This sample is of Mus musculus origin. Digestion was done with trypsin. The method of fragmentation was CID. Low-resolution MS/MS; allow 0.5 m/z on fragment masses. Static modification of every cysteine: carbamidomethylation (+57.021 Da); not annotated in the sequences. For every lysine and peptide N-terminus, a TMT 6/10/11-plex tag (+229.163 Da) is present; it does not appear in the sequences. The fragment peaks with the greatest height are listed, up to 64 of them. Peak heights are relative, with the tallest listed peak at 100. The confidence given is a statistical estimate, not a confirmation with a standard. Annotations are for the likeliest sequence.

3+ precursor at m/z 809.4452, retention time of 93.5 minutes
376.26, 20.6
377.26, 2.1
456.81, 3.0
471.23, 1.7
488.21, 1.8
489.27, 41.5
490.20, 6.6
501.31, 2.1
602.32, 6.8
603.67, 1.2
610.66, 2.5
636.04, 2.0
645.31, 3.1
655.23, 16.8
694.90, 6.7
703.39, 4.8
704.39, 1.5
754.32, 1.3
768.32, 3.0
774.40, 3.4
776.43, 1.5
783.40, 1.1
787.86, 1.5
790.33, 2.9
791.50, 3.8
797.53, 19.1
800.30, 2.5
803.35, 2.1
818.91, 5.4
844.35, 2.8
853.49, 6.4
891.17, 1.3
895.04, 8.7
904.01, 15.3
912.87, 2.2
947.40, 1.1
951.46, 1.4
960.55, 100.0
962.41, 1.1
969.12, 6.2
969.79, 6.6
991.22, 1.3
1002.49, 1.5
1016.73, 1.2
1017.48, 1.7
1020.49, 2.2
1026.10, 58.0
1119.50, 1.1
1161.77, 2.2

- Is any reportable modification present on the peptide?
  No reportable modification.

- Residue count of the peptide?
  It has 19 residues.

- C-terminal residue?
  Residue: lysine (K).

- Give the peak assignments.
  376.26 -> y1+ +K; 489.27 -> y2+ +L; 602.32 -> y3+ +L; 703.39 -> y4+ +T; 790.33 -> y5+ +S; 1020.49 -> y7+ +ET; 610.66 -> b10++; 768.32 -> b13++ +SVE; 818.91 -> b14++ +T; 1026.10 -> b18++; 694.90 -> b12-H2O++; 960.55 -> b17-H2O++; 904.01 -> b16-H2O++ or y15-NH3++; 377.26 -> y1+ 13C; 490.20 -> y2+ 13C

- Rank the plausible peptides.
  QTGSTVGMQTSVETSTLLK (99%)

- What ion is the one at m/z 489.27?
  At m/z 489.27: y2+, corresponding to the last 2 residues (LK), charge 1+.

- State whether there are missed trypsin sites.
  There are none.

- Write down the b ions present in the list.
  b10, b13, b14 and b18.